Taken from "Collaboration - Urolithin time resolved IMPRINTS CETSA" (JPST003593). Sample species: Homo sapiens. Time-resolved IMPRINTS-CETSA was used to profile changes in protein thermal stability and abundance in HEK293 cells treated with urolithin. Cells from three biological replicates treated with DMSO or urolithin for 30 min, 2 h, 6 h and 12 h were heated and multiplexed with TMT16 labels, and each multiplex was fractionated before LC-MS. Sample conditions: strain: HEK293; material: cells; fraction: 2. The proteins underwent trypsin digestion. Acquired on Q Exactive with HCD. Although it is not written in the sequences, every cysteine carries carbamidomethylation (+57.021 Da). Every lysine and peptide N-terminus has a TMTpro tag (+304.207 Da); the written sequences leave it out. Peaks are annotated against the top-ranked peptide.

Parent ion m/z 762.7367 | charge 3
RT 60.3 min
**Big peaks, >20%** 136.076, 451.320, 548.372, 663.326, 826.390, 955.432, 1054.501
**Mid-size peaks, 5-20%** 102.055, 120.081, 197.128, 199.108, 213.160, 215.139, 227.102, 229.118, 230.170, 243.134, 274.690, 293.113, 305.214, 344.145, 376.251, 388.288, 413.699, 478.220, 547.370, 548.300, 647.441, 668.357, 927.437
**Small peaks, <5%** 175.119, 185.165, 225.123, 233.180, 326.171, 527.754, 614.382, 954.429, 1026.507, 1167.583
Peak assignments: 102.055: E immonium; 136.076: Y immonium; 185.165: int(VL-CO); 197.128: int(VP); 213.160: int(VL); 215.139: int(LE-CO); 225.123: int(LE-H2O); 229.118: int(EV); 243.134: int(LE); 274.690: y2++; 293.113: int(YE); 305.214: whole tag; 344.145: int(LDD); 376.251: b1; 451.320: y1; 548.300: b3; 548.372: y2; 647.441: y3; 663.326: b4; 826.390: b5; 927.437: a6; 955.432: b6; 1026.507: a7; 1054.501: b7; 1167.583: b8
Top hit: AGDDYEVLELDDVPK
ID confidence: 99%
Modified residues: only the fixed ones
Error: -1.8 ppm
Matched intensity: 83%
Bonds covered: 10 of 14
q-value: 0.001
Taxon: Homo sapiens
Order not fixed by the main ion series: G2-D3, E9-D12